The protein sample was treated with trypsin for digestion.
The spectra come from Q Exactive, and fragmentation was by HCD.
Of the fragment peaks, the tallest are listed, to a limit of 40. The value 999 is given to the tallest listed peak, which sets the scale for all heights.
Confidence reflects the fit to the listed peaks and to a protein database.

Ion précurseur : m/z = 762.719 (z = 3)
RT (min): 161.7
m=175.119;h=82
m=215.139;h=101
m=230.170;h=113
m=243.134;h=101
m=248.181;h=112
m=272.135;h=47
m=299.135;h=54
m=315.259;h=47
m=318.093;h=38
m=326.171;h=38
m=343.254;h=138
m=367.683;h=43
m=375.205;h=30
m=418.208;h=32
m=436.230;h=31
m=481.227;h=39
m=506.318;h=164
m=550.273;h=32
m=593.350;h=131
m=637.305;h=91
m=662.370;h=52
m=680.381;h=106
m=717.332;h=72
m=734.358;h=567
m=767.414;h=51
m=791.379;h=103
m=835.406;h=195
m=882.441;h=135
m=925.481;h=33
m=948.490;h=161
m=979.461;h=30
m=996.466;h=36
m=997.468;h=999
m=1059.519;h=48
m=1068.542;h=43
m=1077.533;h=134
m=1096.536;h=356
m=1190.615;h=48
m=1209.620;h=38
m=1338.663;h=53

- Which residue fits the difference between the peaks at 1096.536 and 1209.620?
  The gap amounts to 113.084; the matching residue is leucine or isoleucine (L/I) at residue mass 113.084.

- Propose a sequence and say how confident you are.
  [+229.1629]-LYSSSDDVIELTPSNFNR
Probability: 0.99

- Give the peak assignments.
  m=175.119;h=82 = y1
m=215.139;h=101 = int LT
m=230.170;h=113 = intact tag
m=243.134;h=101 = int IE
m=248.181;h=112 = none
m=272.135;h=47 = y2-17
m=299.135;h=54 = int PSN
m=315.259;h=47 = a1
m=318.093;h=38 = int SDD
m=326.171;h=38 = none
m=343.254;h=138 = b1
m=367.683;h=43 = y6^2
m=375.205;h=30 = none
m=418.208;h=32 = y7^2
m=436.230;h=31 = y3
m=481.227;h=39 = none
m=506.318;h=164 = b2
m=550.273;h=32 = y4
m=593.350;h=131 = b3
m=637.305;h=91 = y5
m=662.370;h=52 = b4-18
m=680.381;h=106 = b4
m=717.332;h=72 = y6-17
m=734.358;h=567 = y6
m=767.414;h=51 = b5
m=791.379;h=103 = none
m=835.406;h=195 = y7
m=882.441;h=135 = b6
m=925.481;h=33 = none
m=948.490;h=161 = y8
m=979.461;h=30 = b7-18
m=996.466;h=36 = none
m=997.468;h=999 = b7
m=1059.519;h=48 = y9-18
m=1068.542;h=43 = a8
m=1077.533;h=134 = y9
m=1096.536;h=356 = b8
m=1190.615;h=48 = y10
m=1209.620;h=38 = b9
m=1338.663;h=53 = b10

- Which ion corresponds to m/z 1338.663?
  It is b10 at m/z 1338.663: the first 10 residues (LYSSSDDVIE), charge 1+.

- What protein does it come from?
  Protein disulfide-isomerase A6 (PDIA6, Q15084), residues 20 to 37.